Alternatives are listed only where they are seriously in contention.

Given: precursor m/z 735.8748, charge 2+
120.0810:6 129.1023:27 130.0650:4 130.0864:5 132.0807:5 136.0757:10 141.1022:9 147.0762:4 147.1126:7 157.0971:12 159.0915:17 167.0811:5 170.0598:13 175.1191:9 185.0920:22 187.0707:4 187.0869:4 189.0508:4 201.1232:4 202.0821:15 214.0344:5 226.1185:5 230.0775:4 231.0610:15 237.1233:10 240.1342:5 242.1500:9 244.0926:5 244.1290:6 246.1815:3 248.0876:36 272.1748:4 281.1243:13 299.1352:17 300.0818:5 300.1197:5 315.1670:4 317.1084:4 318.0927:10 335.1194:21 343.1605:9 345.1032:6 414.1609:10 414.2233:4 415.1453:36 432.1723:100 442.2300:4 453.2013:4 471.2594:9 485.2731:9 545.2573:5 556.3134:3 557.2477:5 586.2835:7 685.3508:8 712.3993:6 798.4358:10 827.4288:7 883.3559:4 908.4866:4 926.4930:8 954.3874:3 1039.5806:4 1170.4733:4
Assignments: y2 +ND at 248.0876, y3 +S at 335.1194, y4 +P at 432.1723, y5 +I at 545.2573, b2 +IQ at 242.1500, b4 +KD at 485.2731, b5 +A at 556.3134, b7 +GV at 712.3993, b8 +D at 827.4288, b9 +V at 926.4930, b10 +I at 1039.5806, y2-H2O at 230.0775, y2-NH3 at 231.0610, y3-H2O at 317.1084, y3-NH3 at 318.0927, y4-H2O at 414.1609, y4-NH3 at 415.1453, b9-H2O at 908.4866, int(GV-CO) at 129.1023, int(GV) at 157.0971, int(PS-H2O) at 167.0811, int(PS) at 185.0920, int(DA) at 187.0707, int(SN) at 202.0821, int(DAG) at 244.0926, int(KD) at 244.1290, int(PSN-H2O) at 281.1243, int(PSN) at 299.1352, int(KDA) at 315.1670, int(DAGV) at 343.1605
First choice: IQKDAGVDVIPSND
Assignment confidence: 0.99
Mods: none
Monoisotopic mass: 1469.7362 Da
Matched intensity: 67%
Cleavages seen: 9 of 13
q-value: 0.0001
Neutral mass: 1469.735 Da
Cleavage: one end was not made by the enzyme
Order not shown by the fragments: I1-Q2, K3-D4, G6-V7, N13-D14

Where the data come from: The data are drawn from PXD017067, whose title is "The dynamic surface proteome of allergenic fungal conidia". Sample details: organism: Alternaria alternata; material: resting conidia. The digest was prepared with trypsin. Analysis was carried out on Q Exactive.